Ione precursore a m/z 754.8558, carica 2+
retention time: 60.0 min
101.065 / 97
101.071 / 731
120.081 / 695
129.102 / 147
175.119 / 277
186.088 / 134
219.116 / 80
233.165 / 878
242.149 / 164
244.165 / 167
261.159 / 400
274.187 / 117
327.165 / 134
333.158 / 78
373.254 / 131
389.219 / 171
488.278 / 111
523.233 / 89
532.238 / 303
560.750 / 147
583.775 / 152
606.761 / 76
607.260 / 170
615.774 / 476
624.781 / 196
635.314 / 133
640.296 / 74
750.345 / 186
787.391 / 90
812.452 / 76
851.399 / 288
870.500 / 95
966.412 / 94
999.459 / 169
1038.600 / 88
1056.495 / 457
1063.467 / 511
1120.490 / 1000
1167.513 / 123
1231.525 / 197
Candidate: FLQGPDTDM[+15.9949]DVVR (confidence 99%)
Theoretical neutral mass: 1507.6977 Da
Mass error: -0.4 ppm
Share of listed intensity explained: 83%
Cleavages seen: 11 of 12
Protein match: non-specific serine/threonine protein kinase (AXG93_2587s1380, A0A176WSA1)
Organism: Marchantia polymorpha
Peak assignments:
m/z 101.071: Imm-Q
m/z 120.081: Imm-F
m/z 175.119: y1
m/z 186.088: int QG
m/z 233.165: a2
m/z 242.149: int LQ
m/z 261.159: b2
m/z 274.187: y2
m/z 373.254: y3
m/z 389.219: b3
m/z 488.278: y4
m/z 523.233: y9-H2O²⁺
m/z 532.238: y9²⁺
m/z 560.750: y10²⁺
m/z 615.774: y11-H2O²⁺
m/z 624.781: y11²⁺
m/z 635.314: y5
m/z 640.296: b6-H2O
m/z 750.345: y6
m/z 787.391: y7-CH4SO
m/z 851.399: y7
m/z 966.412: y8
m/z 1056.495: y10-CH4SO
m/z 1063.467: y9
m/z 1120.490: y10
m/z 1231.525: y11-NH3

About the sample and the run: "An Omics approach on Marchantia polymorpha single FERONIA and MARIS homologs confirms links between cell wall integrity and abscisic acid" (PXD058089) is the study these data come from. Material from Marchantia polymorpha was analysed. Recorded for this sample: run type: fraction series; material: thallus with rhizoids; pooled conditions: Tak-1, Tak-2, Mpfer-1, Mpmri-1; extract: strong cation exchange fractionation; fraction: SCX fraction 6. Digestion of the proteins employed trypsin. Recorded with HCD fragmentation (instrument: Q Exactive Plus).